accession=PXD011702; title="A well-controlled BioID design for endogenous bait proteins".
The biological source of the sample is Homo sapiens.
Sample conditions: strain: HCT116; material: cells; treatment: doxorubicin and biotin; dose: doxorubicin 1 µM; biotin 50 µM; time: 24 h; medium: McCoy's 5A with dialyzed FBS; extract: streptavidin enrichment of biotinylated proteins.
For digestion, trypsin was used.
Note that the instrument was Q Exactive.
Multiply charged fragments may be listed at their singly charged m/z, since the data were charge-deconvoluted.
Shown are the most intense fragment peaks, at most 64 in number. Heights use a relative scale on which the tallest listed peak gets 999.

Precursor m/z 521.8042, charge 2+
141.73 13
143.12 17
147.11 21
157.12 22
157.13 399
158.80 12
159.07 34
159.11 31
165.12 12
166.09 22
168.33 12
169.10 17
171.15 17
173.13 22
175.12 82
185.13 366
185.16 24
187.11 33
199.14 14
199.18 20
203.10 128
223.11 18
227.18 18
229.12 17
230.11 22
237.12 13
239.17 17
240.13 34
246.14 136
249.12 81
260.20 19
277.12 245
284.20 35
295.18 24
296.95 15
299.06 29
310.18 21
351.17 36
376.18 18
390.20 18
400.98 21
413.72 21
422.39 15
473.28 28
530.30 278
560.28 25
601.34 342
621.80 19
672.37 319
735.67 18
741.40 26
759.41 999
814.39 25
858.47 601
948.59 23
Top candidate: AIVSAAGNIAR - near certain
Elemental formula: C44H79N15O14; Calculated monoisotopic mass: 1041.5931 Da; Precursor mass error: +0.7 ppm; Intensity explained: 74%; Cleavages seen: 7 of 10; Observed mass: 1041.594 Da
Assigned peaks: a2 = 157.13, int. SA = 159.07, int. VS-CO = 159.11, int. VS-H2O = 169.10, y1 = 175.12, b2 = 185.13, int. VS = 187.11, int. SAA = 230.11, b3 = 284.20, y4 = 473.28, y5 = 530.30, y6 = 601.34, y7 = 672.37, y8-H2O = 741.40, y8 = 759.41, y9 = 858.47